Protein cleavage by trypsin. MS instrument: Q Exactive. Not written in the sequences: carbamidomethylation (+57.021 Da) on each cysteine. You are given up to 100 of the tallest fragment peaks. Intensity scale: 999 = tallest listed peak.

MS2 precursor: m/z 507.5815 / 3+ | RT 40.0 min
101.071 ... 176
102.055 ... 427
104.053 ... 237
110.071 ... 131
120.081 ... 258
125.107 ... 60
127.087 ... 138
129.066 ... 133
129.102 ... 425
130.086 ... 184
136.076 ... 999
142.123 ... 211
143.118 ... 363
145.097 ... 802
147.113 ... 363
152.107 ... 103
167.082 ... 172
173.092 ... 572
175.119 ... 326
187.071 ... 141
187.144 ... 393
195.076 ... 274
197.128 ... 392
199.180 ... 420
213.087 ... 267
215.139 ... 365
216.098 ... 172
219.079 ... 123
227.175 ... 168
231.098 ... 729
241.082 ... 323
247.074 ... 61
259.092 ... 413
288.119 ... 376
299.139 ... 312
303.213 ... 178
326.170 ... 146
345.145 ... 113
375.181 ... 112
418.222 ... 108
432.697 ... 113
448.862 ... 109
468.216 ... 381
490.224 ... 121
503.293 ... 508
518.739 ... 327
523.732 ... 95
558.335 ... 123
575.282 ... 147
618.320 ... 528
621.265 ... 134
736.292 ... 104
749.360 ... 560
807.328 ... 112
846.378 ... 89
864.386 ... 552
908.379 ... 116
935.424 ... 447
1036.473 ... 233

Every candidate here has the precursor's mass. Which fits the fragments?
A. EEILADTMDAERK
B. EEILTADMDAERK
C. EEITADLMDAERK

B, peptide EEILTADMDAERK. Matches among the b and y ions: 10 for A, 14 for B and 8 for C.

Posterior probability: 99%
Peak identities: 147.113 = y1 +K, 303.213 = y2 +R, 503.293 = y4 +AE, 618.320 = y5 +D, 749.360 = y6 +M, 375.181 = y6++, 864.386 = y7 +D, 432.697 = y7++, 935.424 = y8 +A, 468.216 = y8++, 1036.473 = y9 +T, 518.739 = y9++, 575.282 = y10++ +L, 259.092 = b2 +EE, 129.102 = y1-H2O, 130.086 = y1-NH3, 846.378 = y7-H2O, 241.082 = b2-H2O, 102.055 = a1, 231.098 = a2, 145.097 = internal TA-CO, 173.092 = internal TA, 187.071 = internal AD, 187.144 = internal LT-CO, 197.128 = internal LT-H2O, 199.180 = internal IL-CO, 215.139 = internal LT, 219.079 = internal DM-CO, 227.175 = internal IL, 247.074 = internal DM, 288.119 = internal TAD, 104.053 = imm. M